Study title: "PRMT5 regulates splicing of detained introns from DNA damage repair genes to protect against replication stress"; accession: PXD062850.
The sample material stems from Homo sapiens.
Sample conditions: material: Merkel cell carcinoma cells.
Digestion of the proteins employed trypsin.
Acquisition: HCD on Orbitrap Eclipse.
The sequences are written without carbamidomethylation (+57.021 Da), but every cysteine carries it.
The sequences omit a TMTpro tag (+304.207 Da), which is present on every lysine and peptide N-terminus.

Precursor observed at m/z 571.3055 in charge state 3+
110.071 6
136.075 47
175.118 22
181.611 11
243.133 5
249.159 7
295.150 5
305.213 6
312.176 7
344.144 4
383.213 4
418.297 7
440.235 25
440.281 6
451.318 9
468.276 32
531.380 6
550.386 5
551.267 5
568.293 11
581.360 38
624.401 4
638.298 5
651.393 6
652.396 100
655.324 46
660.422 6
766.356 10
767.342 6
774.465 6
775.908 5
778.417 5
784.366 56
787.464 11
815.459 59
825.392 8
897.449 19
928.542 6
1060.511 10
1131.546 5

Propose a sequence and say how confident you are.
YIAYIESQGAHR [high]

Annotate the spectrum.
Imm-H 110.071
Imm-Y 136.075
y1 175.118
int IE 243.133
y2-NH3 295.150
intact tag 305.213
y2 312.176
y3 383.213
y4 440.235
a1 440.281
b1 468.276
y5-NH3 551.267
y5 568.293
b2 581.360
a3 624.401
y6-NH3 638.298
b3 652.396
y6 655.324
y7-H2O 766.356
y7-NH3 767.342
y7 784.366
a4 787.464
b4 815.459
y8 897.449
b5 928.542
y9 1060.511
y10 1131.546